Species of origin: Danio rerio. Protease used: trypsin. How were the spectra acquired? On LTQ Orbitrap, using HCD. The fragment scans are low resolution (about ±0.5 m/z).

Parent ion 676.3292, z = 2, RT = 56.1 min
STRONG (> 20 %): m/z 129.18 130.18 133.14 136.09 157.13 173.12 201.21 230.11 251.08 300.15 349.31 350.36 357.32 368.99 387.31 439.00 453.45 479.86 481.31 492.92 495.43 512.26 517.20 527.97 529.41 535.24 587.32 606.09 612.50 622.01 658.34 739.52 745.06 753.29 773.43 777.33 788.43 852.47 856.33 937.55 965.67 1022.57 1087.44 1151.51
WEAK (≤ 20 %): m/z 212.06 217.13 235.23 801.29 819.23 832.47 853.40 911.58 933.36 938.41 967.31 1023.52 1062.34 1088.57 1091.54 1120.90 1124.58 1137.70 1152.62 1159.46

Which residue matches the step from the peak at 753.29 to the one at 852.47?
The gap equals 99.18 and corresponds to valine (V), which has a residue mass of 99.07.

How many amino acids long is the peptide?
A total of 13 residues.

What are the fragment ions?
y1-H2O = 157.13, a2 = 173.12, b2 = 201.21, y3 = 349.31, b4 = 387.31, y5 = 535.24, y6 = 606.09, y7 = 753.29, y8 = 852.47, y8 M+1 = 853.40, y9 = 965.67, y10 = 1022.57, y10 M+1 = 1023.52, y11 = 1151.51, y11 M+1 = 1152.62, b12-H2O = 1159.46

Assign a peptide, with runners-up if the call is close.
TVEGIVM[+15.9949]AADSSR - confident

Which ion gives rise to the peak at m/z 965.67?
It is y9 at m/z 965.67: the last 9 residues (IVMAADSSR), charge 1+.